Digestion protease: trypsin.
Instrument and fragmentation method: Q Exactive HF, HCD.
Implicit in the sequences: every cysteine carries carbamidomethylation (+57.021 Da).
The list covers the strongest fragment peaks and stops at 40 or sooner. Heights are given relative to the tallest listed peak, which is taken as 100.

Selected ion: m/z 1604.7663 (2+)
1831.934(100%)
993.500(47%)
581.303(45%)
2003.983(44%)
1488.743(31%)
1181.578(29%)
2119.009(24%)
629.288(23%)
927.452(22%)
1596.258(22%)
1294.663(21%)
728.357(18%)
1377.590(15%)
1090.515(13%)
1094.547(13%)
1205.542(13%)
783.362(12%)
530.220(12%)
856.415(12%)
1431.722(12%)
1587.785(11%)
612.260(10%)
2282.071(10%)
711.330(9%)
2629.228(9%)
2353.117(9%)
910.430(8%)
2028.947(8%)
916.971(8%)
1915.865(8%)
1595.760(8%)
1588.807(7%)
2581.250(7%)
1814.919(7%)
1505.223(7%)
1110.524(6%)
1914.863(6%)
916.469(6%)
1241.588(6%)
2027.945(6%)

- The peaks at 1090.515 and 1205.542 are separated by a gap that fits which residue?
  The gap amounts to 115.027; the matching residue is asparagine (N) with deamidation at residue mass 115.027.

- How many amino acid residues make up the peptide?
  30 residues long.

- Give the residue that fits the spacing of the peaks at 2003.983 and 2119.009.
  The gap amounts to 115.026; the matching residue is asparagine (N) with deamidation at residue mass 115.027.

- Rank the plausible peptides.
  AESNQVVQAYN[Deamidated]GDPFVGHLSTPISDSAFTR
Est. probability: 99%
Also possible: -

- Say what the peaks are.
  530.22 [b5], 581.30 [y5], 612.26 [b6-NH3], 629.29 [b6], 711.33 [b7-NH3], 728.36 [b7], 783.36 [y7], 856.42 [b8], 910.43 [b9-NH3], 916.47 [y17++], 916.97 [y17++ M+1], 927.45 [b9], 993.50 [y9], 1090.52 [b10], 1094.55 [y10], 1181.58 [y11], 1205.54 [b11], 1294.66 [y12], 1377.59 [b13], 1431.72 [y13], 1488.74 [y14], 1595.76 [parent-H2O++], 1596.26 [parent-NH3++], 1814.92 [y17-NH3], 1831.93 [y17], 1914.86 [b18], 1915.87 [b18 M+1], 2003.98 [y19], 2027.95 [b19], 2028.95 [b19 M+1], 2119.01 [y20], 2282.07 [y21], 2353.12 [y22]

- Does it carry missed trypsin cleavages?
  None.

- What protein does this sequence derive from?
  Photosystem I reaction center subunit XI (psaL, P37277), residues 2 to 31.

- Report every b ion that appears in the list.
  b5, b6, b7, b8, b9, b10, b11, b13, b18 and b19.

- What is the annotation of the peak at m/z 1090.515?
  Identity of m/z 1090.515: b10 - the first 10 residues (AESNQVVQAY), charge 1+.